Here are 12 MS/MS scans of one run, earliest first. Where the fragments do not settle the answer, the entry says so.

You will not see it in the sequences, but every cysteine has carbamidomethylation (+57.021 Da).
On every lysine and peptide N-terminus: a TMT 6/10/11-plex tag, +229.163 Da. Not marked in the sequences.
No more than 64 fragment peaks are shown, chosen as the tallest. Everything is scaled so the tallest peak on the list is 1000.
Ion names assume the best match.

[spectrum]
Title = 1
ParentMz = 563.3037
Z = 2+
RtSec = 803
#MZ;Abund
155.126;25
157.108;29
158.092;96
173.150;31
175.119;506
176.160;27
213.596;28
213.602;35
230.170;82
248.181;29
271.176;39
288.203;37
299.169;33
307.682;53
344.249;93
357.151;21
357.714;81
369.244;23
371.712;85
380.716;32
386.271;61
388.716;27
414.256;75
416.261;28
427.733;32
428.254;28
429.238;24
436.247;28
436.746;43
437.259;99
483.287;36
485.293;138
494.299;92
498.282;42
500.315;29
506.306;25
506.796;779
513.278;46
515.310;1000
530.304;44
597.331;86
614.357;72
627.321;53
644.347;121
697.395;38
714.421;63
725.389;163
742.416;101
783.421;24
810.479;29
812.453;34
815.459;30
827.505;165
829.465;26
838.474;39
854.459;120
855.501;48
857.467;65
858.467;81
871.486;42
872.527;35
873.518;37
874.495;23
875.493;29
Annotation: none made
Top candidate: unassigned

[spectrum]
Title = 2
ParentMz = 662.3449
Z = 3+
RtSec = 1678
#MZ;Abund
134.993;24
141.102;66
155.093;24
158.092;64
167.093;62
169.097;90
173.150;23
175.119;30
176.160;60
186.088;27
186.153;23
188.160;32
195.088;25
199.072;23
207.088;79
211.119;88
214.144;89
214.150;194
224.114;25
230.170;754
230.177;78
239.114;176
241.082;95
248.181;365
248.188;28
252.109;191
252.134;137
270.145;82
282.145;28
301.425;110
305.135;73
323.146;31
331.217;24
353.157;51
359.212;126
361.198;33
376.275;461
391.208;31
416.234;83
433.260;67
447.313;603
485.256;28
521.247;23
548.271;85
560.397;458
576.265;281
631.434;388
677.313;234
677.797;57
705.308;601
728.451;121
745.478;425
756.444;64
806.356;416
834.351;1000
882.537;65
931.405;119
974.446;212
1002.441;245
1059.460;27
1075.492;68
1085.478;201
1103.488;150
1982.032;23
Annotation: none made
Top candidate: none found

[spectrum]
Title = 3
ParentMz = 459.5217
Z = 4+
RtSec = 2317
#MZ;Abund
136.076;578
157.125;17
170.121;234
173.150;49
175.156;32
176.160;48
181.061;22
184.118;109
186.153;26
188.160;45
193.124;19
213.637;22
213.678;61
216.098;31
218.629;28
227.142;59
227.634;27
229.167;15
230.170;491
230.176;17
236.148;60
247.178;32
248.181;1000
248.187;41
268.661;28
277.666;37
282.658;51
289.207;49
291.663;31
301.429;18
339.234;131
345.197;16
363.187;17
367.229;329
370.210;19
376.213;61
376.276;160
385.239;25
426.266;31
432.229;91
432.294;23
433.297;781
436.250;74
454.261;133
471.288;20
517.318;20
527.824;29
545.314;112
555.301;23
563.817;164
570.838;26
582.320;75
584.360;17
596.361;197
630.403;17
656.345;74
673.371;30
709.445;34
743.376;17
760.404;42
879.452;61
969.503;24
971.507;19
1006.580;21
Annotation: none made
Top candidate: unknown

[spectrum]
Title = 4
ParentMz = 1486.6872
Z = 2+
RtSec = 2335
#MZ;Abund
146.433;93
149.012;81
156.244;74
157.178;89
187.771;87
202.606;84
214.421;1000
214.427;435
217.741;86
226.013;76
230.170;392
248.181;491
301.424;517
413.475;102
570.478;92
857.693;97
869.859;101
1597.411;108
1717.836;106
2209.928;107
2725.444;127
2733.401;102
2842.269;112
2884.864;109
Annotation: none made
Top candidate: unidentified

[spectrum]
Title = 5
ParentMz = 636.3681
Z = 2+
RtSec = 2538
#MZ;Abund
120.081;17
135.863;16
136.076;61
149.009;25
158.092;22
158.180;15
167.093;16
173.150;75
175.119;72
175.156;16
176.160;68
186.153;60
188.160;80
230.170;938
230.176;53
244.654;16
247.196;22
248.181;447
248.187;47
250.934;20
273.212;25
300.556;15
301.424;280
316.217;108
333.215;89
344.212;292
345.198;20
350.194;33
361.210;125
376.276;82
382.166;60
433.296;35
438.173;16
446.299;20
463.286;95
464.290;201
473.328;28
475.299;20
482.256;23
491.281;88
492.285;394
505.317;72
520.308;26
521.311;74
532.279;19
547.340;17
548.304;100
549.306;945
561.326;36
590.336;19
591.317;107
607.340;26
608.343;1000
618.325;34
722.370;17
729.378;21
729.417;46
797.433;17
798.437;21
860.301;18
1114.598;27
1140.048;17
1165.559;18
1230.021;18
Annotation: 376.276 (y1 +K); 433.296 (y2 +G); 547.340 (y3 +N); 797.433 (y5 +SY); 361.210 (b1 +M); 561.326 (b3 +IS); 333.215 (a1); 446.299 (a2); 136.076 (imm. Y); 230.170 (cleaved tag); 798.437 (y5 13C)
Top candidate: MISYNGK at M+1 - 40%; else MLSFMGK - 30%; else none of these - 30%
The fragments do not clearly separate these candidates.

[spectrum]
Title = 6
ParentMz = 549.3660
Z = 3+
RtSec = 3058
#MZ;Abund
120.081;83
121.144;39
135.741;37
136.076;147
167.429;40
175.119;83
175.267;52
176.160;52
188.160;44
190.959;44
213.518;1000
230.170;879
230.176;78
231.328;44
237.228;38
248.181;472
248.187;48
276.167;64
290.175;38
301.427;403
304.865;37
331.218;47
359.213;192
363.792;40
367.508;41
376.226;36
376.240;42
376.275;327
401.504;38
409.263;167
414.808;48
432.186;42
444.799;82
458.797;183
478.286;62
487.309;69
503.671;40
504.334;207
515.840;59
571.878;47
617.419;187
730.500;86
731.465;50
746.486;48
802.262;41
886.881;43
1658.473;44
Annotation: 376.275 (y1 +K); 504.334 (y2 +Q); 617.419 (y3 +L); 730.500 (y4 +L); 359.213 (b1 +E); 409.263 (b3++ +KT); 458.797 (b4++ +V); 571.878 (b6++ +LL); 487.309 (y2-NH3); 331.218 (a1); 230.170 (cleaved tag)
Top candidate: EKTVLLQK - 95%
Stretches of unproven order: K2-T3

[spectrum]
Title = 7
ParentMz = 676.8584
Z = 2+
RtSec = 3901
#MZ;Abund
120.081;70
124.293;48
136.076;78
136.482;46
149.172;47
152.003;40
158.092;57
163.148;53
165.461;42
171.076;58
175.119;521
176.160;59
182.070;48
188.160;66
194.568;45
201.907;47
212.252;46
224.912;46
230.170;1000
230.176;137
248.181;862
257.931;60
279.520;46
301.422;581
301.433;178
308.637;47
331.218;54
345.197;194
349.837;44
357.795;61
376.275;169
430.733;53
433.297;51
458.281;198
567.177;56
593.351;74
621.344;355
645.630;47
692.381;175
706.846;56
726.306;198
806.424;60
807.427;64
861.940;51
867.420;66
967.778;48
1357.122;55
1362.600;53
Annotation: none made
Top candidate: unassigned

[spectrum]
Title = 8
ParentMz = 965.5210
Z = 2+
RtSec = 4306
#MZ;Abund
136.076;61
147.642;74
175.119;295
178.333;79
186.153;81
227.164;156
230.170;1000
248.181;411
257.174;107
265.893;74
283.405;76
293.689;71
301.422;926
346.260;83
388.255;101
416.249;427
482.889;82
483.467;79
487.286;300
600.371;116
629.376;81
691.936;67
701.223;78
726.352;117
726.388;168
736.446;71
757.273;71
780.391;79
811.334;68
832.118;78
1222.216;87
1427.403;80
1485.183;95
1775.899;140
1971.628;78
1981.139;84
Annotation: none made
Top candidate: no peptide assigned

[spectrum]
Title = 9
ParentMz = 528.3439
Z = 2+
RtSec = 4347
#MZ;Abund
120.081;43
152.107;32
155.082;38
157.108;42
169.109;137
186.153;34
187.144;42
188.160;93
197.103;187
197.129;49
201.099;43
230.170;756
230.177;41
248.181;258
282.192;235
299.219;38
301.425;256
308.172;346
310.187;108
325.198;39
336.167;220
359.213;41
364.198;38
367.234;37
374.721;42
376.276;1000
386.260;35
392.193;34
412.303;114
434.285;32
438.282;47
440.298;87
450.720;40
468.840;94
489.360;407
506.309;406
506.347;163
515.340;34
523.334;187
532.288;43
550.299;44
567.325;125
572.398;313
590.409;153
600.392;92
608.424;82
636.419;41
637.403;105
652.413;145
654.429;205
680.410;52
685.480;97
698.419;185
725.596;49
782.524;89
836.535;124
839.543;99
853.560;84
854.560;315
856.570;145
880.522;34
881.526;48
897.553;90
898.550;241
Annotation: none made
Top candidate: unidentified

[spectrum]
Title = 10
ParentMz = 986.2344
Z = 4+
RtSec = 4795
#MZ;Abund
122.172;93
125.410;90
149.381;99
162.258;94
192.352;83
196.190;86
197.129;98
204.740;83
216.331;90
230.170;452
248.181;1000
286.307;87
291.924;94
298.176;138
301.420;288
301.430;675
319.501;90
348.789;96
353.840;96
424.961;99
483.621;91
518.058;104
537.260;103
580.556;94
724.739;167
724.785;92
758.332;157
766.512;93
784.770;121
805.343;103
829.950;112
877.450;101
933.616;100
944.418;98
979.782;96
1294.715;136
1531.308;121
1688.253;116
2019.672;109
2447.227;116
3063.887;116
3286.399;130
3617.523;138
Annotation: none made
Top candidate: no confident match

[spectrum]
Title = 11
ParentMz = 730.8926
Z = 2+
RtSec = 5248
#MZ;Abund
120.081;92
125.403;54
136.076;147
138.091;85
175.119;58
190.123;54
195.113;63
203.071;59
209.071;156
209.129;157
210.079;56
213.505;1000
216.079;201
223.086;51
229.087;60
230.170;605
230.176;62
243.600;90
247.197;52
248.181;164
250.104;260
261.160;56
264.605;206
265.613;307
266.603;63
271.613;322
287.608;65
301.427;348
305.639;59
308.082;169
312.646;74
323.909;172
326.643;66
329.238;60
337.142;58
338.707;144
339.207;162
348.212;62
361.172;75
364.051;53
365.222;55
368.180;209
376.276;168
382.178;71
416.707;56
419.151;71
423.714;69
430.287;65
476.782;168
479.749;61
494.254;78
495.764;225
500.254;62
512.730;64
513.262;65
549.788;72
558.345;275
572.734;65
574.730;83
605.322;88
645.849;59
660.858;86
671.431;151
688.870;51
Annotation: none made
Top candidate: no confident match

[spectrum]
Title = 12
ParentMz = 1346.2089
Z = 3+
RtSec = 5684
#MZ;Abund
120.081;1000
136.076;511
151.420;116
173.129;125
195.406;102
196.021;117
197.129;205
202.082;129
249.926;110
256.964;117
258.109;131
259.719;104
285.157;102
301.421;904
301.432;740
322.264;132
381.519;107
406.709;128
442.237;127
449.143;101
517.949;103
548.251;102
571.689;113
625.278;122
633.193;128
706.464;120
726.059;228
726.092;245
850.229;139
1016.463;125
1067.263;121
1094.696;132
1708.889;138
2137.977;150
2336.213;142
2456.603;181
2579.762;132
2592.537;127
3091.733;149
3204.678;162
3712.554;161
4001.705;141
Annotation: none made
Top candidate: no confident match

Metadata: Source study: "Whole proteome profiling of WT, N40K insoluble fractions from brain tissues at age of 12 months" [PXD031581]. The material is from Mus musculus. The digestion used trypsin. Precursors were fragmented using HCD; instrument: Q Exactive HF.